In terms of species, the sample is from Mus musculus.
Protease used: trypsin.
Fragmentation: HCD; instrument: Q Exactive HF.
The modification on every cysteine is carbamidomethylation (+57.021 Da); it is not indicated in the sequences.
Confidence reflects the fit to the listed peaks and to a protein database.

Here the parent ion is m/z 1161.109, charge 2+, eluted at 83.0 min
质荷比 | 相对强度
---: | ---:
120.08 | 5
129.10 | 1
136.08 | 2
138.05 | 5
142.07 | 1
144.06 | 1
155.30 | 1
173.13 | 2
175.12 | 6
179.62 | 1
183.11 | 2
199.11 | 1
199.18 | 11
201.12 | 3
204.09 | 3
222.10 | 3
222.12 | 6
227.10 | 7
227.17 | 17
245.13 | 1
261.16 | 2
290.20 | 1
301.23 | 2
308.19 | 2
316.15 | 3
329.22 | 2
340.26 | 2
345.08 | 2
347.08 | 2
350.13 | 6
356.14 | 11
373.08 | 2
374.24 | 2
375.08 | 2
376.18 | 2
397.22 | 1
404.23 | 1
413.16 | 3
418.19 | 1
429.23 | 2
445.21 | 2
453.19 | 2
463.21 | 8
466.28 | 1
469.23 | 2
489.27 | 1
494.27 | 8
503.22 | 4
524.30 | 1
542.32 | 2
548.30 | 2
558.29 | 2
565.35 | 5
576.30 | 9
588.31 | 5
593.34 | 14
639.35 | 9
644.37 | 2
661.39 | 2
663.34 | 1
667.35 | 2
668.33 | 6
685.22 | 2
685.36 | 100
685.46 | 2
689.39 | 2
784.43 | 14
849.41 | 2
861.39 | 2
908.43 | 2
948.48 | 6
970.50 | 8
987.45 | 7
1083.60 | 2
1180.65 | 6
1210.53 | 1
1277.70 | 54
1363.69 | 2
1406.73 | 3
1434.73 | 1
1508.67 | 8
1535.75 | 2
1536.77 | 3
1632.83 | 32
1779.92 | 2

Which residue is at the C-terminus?
Arginine, written R.

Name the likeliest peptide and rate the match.
1. LLLSDFPEEPPLWVPPSGTAR (prob. 0.99)

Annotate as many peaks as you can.
F immonium at 120.08 | LS-CO internal at 173.13 | y1 at 175.12 | LS-H2O internal at 183.11 | PE-CO internal at 199.11 | a2 at 199.18 | LS internal at 201.12 | PE internal at 227.10 | b2 at 227.17 | FP internal at 245.13 | PPL internal at 308.19 | LSD internal at 316.15 | b3 at 340.26 | SDF internal at 350.13 | PEE internal at 356.14 | PLW internal at 397.22 | y4 at 404.23 | LLSD internal at 429.23 | PEEP internal at 453.19 | PPLW internal at 494.27 | FPEE internal at 503.22 | b5-H2O at 524.30 | b5 at 542.32 | y6 at 588.31 | PPLWV internal at 593.34 | y12^2+ at 639.35 | a6 at 661.39 | PEEPPL internal at 663.34 | y7-H2O at 667.35 | y7-NH3 at 668.33 | y7 at 685.36 | b6 at 689.39 | y8 at 784.43 | y9 at 970.50 | y10 at 1083.60 | y11 at 1180.65 | y12 at 1277.70 | y13 at 1406.73 | y15 at 1632.83 | y16 at 1779.92

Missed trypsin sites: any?
No missed cleavages.

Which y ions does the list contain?
y1, y4, y6, y7, y8, y9, y10, y11, y12, y13, y15 and y16.